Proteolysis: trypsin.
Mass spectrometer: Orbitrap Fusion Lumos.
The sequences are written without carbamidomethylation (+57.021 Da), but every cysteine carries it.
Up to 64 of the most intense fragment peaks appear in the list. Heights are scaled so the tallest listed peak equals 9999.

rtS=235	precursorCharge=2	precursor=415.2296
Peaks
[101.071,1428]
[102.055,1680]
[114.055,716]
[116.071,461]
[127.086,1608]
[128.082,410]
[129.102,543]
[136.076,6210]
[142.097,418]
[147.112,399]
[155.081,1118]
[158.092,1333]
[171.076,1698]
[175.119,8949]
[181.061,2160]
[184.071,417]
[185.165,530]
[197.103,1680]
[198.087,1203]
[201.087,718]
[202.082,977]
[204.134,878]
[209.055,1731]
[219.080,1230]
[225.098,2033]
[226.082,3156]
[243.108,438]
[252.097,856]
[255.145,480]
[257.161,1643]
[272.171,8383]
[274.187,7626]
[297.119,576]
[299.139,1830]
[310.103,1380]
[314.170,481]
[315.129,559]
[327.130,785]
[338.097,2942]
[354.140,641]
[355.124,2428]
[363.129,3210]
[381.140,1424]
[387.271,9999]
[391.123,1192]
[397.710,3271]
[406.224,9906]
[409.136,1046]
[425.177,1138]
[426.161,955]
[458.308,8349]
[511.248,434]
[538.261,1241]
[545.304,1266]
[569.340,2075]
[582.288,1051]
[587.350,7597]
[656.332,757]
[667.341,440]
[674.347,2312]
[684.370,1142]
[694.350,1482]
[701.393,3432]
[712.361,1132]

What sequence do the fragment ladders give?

The neutral mass is 828.445 Da for the 2+ precursor at m/z 415.2296.

y ions, from the C-terminus, starting at water plus a proton (19.018):
y1 175.119: +156.101 = R
y2 274.187: +99.068 = V
y3 387.271: +113.084 = L/I
y4 458.308: +71.037 = A
y5 587.350: +129.042 = E
y6 701.393: +114.043 = N
MH+ exceeds the last y ion by 128.06, corresponding to Q

QNEALVR matches; calculated mass 828.445 Da. These steps cannot tell L from I.

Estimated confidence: near certain, 99%
Annotation: [(101.071, "a(1)"), (102.055, "immonium E"), (158.092, "y(1)-NH3"), (175.119, "y(1)"), (201.087, "internal-EA"), (225.098, "b(2)-H2O"), (226.082, "b(2)-NH3"), (243.108, "b(2)"), (257.161, "y(2)-NH3"), (274.187, "y(2)"), (297.119, "internal-NEA-H2O"), (314.170, "internal-EAL"), (315.129, "internal-NEA"), (354.140, "b(3)-H2O"), (355.124, "b(3)-NH3"), (387.271, "y(3)"), (406.224, "parent-H2O++"), (425.177, "b(4)-H2O"), (426.161, "b(4)-NH3"), (458.308, "y(4)"), (538.261, "b(5)-H2O"), (569.340, "y(5)-H2O"), (587.350, "y(5)"), (684.370, "y(6)-NH3"), (701.393, "y(6)")]